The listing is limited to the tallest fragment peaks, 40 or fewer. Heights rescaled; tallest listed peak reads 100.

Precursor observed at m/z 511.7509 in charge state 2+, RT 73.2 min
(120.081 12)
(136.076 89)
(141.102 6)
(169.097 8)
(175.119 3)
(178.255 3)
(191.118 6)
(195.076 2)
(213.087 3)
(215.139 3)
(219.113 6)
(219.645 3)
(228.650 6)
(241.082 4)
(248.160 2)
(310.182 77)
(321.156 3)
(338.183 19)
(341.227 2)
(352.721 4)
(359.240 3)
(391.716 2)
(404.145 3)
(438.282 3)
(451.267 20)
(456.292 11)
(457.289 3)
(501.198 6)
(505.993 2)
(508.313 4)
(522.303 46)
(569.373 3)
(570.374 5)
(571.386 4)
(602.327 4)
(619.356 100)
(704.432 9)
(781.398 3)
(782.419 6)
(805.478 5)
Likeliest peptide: [-17.0265]-QEYPAIRY
Posterior probability: 99%
Other possibilities: -
Chemical formula: C48H67N11O14
Error: +0.3 ppm
Cleavages seen: 5 of 7
Source protein: Syntaxin-binding protein 2 (STXBP2, Q15833)
Residues: 184-191
Protein's organism: Homo sapiens
Observed mass: 1021.487 Da
Explained peaks: 619.356: y5+ | 136.076: Y immonium | 310.182: y5++ | 522.303: y4+ | 451.267: y3+ | 338.183: y2+ | 169.097: internal-PA | 501.198: b4+ | 782.419: y6+ | 141.102: internal-PA-CO | 602.327: y5-NH3+ | 241.082: b2+ | 321.156: y2-NH3+ | 438.282: internal-PAIR | 213.087: a2+ | 404.145: b3+ | 391.716: y6++ | 341.227: internal-AIR

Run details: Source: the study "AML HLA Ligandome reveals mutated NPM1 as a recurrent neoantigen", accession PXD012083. The sample material stems from Homo sapiens. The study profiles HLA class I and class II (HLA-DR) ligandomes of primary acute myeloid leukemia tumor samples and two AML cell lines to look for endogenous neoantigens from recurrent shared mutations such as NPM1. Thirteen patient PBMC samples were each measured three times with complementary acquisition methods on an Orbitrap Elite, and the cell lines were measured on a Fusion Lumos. Cell lysis, HLA class I capture with W6/32 or HLA-DR capture with L243 on Protein A Sepharose, acetic acid elution, MWCO filtration, C18 StageTip desalting; nanoLC-MS/MS on in-house C18 columns, Orbitrap Elite (patients) or Fusion Lumos (cell lines). Sample conditions: clinical group: acute myeloid leukemia; extract: HLA-bound peptides (immunoprecipitation). Was there a digestion step? No, the peptides were measured without protease treatment. Frag. method: HCD.